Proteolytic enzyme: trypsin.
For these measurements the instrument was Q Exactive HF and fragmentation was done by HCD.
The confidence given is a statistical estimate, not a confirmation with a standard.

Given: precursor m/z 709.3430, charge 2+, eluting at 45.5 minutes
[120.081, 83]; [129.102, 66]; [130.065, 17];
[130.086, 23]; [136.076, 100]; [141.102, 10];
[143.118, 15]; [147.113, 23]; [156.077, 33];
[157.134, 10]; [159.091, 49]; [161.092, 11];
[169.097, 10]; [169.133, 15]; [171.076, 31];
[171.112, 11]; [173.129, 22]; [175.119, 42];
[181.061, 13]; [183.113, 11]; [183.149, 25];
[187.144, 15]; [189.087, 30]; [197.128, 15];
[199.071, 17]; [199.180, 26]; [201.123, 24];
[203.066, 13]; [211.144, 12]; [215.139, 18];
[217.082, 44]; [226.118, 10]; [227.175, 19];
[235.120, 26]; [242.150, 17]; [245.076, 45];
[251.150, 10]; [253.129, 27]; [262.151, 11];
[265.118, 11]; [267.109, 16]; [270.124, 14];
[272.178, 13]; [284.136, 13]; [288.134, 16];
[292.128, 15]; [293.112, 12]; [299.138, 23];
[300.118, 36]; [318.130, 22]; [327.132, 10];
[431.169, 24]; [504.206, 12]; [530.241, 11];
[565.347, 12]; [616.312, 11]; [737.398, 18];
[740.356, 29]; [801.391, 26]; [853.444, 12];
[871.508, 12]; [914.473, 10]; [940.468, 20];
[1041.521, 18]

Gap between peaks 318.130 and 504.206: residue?
Delta = 186.076; match: tryptophan (W) (residue mass 186.079).

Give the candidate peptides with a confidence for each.
1. TSEWIGTLVM[+15.9949]QH, 99%

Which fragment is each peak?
{"y1 +H": 156.077, "y2 +Q": 284.136, "y3 +M[+15.9949]": 431.169, "y4 +V": 530.241, "y7 +GTL": 801.391, "y8 +I": 914.473, "b2 +TS": 189.087, "b3 +E": 318.130, "b4 +W": 504.206, "y2-NH3": 267.109, "y7-CH4SO": 737.398, "b2-H2O": 171.076, "b3-H2O": 300.118, "a2": 161.092, "imm. W": 159.091}

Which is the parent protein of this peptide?
NADPH-dependent 3-keto-steroid reductase Hsd3b4 (Hsd3b4, Q61767), residues 353 to 364 (not unique: other genes encoding it, 1).

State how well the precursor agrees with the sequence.
Calculation gives m/z 709.3427, hence an error of +0.5 ppm.